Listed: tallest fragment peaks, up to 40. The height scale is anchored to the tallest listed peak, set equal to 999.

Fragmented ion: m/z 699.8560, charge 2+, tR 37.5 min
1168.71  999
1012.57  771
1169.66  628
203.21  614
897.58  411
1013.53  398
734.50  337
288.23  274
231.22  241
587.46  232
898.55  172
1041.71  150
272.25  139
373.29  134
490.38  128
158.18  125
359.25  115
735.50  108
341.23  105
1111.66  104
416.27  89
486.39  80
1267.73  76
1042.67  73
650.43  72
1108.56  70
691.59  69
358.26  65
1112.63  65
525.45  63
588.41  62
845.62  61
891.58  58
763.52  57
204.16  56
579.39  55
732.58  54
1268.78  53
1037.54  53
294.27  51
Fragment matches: 158.18 (y(1)-NH3), 203.21 (a(2)), 231.22 (b(2)), 272.25 (y(2)), 288.23 (b(3)), 359.25 (a(4)), 373.29 (y(3)), 486.39 (y(4)), 587.46 (y(5)), 588.41 (y(5) isotope), 734.50 (y(6)), 735.50 (y(6) isotope), 897.58 (y(7)), 898.55 (y(7) isotope), 1012.57 (y(8)), 1013.53 (y(8) isotope), 1111.66 (y(9)), 1112.63 (y(9) isotope), 1168.71 (y(10)), 1169.66 (y(10) isotope), 1267.73 (y(11)), 1268.78 (y(11) isotope)
Hits:
  MVGVDYFTITPR (confidence 99%)
Mods: none; Chemical formula: C64H99N15O18S; Matched intensity: 82%; Bonds covered: 10 of 11

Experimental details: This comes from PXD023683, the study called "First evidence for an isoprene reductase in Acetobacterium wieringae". Sample conditions: organism: enrichment culture (Acetobacterium wieringae and Comamonas sp.); material: cells; medium: H2/bicarbonate minimal medium; treatment: isoprene; time: 10 days. The proteins had been digested by trypsin. Spectra were recorded on Orbitrap Fusion Lumos using HCD fragmentation. Fragment tolerance: 0.5 m/z.